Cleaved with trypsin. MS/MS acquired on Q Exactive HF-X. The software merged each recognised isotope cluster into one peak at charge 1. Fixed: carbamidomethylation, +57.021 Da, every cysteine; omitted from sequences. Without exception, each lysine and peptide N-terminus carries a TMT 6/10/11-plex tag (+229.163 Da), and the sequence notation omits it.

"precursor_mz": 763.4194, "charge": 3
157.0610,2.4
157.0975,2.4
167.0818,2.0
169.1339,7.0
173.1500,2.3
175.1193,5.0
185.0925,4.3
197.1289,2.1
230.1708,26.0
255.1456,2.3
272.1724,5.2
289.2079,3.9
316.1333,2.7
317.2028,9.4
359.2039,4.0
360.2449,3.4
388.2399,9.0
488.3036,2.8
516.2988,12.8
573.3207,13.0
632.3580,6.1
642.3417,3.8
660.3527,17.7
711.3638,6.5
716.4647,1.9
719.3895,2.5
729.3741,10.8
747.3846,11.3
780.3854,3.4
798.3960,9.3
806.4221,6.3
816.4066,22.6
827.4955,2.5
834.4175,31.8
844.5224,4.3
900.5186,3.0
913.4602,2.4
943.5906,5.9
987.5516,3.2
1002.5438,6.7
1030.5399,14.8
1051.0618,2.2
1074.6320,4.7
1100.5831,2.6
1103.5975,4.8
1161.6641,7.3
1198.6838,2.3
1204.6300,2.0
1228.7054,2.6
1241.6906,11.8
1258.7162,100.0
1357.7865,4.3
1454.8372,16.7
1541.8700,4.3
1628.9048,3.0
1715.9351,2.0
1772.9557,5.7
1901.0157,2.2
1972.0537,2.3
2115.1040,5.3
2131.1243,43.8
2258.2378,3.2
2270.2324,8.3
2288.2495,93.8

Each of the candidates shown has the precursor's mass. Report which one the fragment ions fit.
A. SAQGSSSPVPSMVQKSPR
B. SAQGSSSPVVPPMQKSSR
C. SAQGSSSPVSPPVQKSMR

Option: A; peptide: SAQGSSSPVPSMVQKSPR. Matched b and y ion counts: 25 for A, 18 for B and 19 for C.

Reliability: 0.99
Interpreted peaks:
m/z 1258.7162: y_9
m/z 2288.2495: precursor
m/z 834.4175: b_7
m/z 230.1708: intact tag
m/z 816.4066: b_7-H2O
m/z 660.3527: b_5
m/z 1454.8372: y_11
m/z 1030.5399: b_9
m/z 573.3207: b_4
m/z 516.2988: b_3
m/z 1241.6906: y_9-NH3
m/z 747.3846: b_6
m/z 729.3741: b_6-H2O
m/z 317.2028: b_1
m/z 388.2399: b_2
m/z 1161.6641: y_8
m/z 169.1339: internal PV-CO
m/z 1002.5438: a_9
m/z 806.4221: a_7
m/z 632.3580: a_5
m/z 943.5906: y_6
m/z 1772.9557: y_15
m/z 272.1724: y_2
m/z 175.1193: y_1
m/z 1074.6320: y_7
m/z 1541.8700: y_12
m/z 185.0925: internal SP
m/z 1357.7865: y_10
m/z 844.5224: y_5
m/z 359.2039: y_3
m/z 289.2079: a_1
m/z 642.3417: b_5-H2O
m/z 360.2449: a_2
m/z 1628.9048: y_13
m/z 900.5186: internal PSMVQK
m/z 488.3036: a_3
m/z 316.1333: internal PSM
m/z 719.3895: a_6
m/z 827.4955: y_5-NH3
m/z 157.0975: internal SP-CO
m/z 913.4602: b_8-H2O
m/z 255.1456: y_2-NH3
m/z 1972.0537: y_17
m/z 1901.0157: y_16
m/z 197.1289: internal PV
m/z 1715.9351: y_14
m/z 167.0818: internal SP-H2O
m/z 716.4647: y_4